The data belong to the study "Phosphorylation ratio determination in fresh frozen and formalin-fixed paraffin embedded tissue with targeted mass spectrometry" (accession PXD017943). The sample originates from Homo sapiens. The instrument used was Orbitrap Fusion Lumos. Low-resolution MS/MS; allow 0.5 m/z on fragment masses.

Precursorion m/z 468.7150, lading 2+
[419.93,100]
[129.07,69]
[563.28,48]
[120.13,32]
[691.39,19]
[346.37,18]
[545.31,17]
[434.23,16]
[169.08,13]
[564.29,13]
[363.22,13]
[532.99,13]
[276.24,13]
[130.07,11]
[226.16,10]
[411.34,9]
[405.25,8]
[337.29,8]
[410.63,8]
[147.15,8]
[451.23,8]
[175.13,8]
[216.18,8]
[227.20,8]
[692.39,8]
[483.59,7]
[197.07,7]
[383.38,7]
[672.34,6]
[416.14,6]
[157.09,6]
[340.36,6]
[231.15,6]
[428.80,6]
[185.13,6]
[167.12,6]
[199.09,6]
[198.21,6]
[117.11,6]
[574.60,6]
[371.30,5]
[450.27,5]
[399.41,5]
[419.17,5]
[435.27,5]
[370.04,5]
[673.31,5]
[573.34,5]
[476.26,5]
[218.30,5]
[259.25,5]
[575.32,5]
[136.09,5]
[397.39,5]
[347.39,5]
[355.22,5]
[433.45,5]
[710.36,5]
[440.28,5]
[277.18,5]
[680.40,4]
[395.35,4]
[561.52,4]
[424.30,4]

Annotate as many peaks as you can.
129.07 = y1-H2O, 147.15 = y1, 216.18 = y2-H3PO4, 259.25 = b2-NH3, 276.24 = b2, 346.37 = y6-H3PO4^2, 363.22 = y3-H3PO4, 405.25 = b3, 419.93 = precursor-H3PO4^2, 434.23 = y4-H3PO4, 435.27 = y4-H3PO4 iso1, 476.26 = b4, 563.28 = y5-H3PO4, 564.29 = y5-H3PO4 iso1, 691.39 = y6-H3PO4

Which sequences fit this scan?
FKEAFS(+79.97)K (secure, 99%)

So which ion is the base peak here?
That's precursor-H3PO4^2 at m/z 419.93, in other words the whole peptide after loss of phosphoric acid.

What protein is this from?
Aquaporin-4 (AQP4, P55087), residues 262 to 268.